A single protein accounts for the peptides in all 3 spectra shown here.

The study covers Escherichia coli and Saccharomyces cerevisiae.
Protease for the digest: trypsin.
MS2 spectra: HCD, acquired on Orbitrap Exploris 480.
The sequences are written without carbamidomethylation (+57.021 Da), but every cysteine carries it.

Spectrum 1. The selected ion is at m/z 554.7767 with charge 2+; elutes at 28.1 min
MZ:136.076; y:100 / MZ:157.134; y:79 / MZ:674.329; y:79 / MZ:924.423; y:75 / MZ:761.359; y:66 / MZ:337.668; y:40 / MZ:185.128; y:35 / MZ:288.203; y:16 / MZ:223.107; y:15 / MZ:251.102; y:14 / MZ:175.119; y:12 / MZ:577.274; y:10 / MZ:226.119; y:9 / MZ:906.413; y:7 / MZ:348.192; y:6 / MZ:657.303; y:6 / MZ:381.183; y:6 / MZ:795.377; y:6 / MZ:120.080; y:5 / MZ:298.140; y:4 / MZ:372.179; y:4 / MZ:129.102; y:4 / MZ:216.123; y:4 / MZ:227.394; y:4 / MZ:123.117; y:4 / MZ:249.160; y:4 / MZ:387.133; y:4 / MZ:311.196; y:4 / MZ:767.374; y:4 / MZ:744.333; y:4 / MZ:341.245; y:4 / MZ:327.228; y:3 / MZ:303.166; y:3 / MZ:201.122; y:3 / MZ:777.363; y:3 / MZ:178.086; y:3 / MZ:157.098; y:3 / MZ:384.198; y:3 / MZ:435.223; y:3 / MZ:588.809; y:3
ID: ALYSPCEIR
Posterior probability: 99%
What each peak is:
  175.12 y1
  288.20 y2
  577.27 y4
  674.33 y5
  337.67 y5(2+)
  761.36 y6
  381.18 y6(2+)
  924.42 y7
  185.13 b2
  348.19 b3
  435.22 b4
  657.30 y5-NH3
  744.33 y6-NH3
  372.18 y6-H2O(2+)
  906.41 y7-H2O
  157.13 a2
  223.11 YS-CO internal
  251.10 YS internal
  387.13 PCE internal
  136.08 imm Y

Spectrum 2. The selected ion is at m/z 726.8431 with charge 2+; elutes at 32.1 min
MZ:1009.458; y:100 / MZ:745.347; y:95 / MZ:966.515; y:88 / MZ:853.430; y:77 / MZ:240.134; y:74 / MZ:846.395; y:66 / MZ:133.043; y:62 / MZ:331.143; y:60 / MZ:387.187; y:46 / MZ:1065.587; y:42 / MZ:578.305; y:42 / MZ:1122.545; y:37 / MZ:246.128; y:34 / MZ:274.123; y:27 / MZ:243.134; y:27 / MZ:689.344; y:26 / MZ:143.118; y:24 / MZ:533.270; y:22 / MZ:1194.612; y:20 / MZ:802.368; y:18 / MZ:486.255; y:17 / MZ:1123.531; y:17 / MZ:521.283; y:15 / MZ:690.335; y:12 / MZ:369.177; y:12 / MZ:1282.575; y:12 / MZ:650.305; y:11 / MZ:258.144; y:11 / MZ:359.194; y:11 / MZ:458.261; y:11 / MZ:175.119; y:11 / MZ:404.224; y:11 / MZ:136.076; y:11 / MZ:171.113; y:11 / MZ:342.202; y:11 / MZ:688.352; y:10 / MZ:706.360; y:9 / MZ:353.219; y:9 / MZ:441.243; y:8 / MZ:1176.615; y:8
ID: GICLYTPDETQR
Posterior probability: 99%
What each peak is:
  175.12 y1
  404.22 y3
  533.27 y4
  745.35 y6
  846.40 y7
  1009.46 y8
  1122.55 y9
  1282.58 y10
  171.11 b2
  331.14 b3
  143.12 a2
  133.04 imm C(cam)
  136.08 imm Y

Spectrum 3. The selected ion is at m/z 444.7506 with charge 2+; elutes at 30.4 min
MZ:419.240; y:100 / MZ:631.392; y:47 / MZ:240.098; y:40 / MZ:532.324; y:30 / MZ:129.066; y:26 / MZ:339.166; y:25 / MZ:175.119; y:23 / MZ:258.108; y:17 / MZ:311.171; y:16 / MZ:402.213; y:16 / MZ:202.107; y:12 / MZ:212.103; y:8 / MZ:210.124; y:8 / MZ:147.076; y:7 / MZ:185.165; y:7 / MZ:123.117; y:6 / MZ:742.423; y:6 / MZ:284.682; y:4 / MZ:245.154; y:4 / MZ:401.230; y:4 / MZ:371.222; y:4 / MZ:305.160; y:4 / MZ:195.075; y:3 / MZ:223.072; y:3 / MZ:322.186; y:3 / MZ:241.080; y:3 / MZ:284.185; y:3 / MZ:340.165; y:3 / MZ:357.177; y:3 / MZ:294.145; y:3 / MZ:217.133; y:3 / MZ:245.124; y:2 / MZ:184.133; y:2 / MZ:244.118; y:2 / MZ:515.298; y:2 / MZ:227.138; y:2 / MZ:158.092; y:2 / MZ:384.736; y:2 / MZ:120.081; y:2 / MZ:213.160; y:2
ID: EQVIPFR
Posterior probability: 99%
What each peak is:
  175.12 y1
  322.19 y2
  419.24 y3
  532.32 y4
  631.39 y5
  258.11 b2
  357.18 b3
  158.09 y1-NH3
  305.16 y2-NH3
  401.23 y3-H2O
  402.21 y3-NH3
  515.30 y4-NH3
  742.42 y6-NH3
  240.10 b2-H2O
  241.08 b2-NH3
  339.17 b3-H2O
  185.17 VI-CO internal
  213.16 VI internal
  120.08 imm F

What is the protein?
Adenylate cyclase (cyaA, Q8XAP1, Escherichia coli).

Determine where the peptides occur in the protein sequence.
GICLYTPDETQR (60-71), ALYSPCEIR (542-550), EQVIPFR (818-824).

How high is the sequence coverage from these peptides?
The peptides cover 28 of the 848 residues, i.e. 3%.